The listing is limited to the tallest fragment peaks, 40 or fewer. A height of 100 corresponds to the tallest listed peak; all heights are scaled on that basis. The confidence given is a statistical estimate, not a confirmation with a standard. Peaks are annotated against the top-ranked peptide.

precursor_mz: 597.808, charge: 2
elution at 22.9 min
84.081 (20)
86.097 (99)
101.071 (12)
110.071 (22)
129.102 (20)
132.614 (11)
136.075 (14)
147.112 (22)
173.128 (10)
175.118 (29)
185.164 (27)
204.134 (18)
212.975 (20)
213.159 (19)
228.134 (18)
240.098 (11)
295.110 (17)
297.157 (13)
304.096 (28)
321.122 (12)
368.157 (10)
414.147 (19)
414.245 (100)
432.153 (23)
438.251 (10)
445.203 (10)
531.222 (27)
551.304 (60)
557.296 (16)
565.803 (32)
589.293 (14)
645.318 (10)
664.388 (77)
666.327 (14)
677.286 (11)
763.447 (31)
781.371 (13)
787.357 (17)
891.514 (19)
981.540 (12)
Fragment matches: {"y1": 175.118, "y4": 414.245, "y5": 551.304, "y6": 664.388, "y8": 891.514, "b2": 304.096, "b3": 432.153, "b4": 531.222, "b6": 781.371, "b2-CH4SO": 240.098, "b3-CH4SO": 368.157, "b3-H2O": 414.147, "p-CH4SO++": 565.803, "p-NH3++": 589.293, "VL-CO internal": 185.164, "VL internal": 213.159, "QV internal": 228.134, "L/I immonium": 86.097, "Q immonium": 101.071, "H immonium": 110.071}
Candidate sequences:
* (+27.99)-QM(+15.99)QVLHPAAR (90%)
Mods: formylation on the N-terminus and oxidation on M2
Chemical formula: C50H83N17O15S
Calculated monoisotopic mass: 1193.5975 Da
Explained intensity: 68%
Bonds covered: 6 of 9
Protein: T-complex protein 1 subunit delta (CCT4, Q2T9X2)
Residues: 83-92
Taxon: Bos taurus
Neutral mass: 1193.601 Da

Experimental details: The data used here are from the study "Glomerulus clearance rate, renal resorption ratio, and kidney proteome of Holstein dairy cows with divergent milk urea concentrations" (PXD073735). This sample is of Bos taurus origin. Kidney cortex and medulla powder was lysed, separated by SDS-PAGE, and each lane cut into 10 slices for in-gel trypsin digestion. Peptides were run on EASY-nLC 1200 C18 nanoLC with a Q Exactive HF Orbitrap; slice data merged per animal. Conditions of this sample: strain: German Holstein; material: kidney cortex and medulla; medium: total mixed ration, 15% crude protein. Digest: trypsin. Instrument used: Q Exactive HF.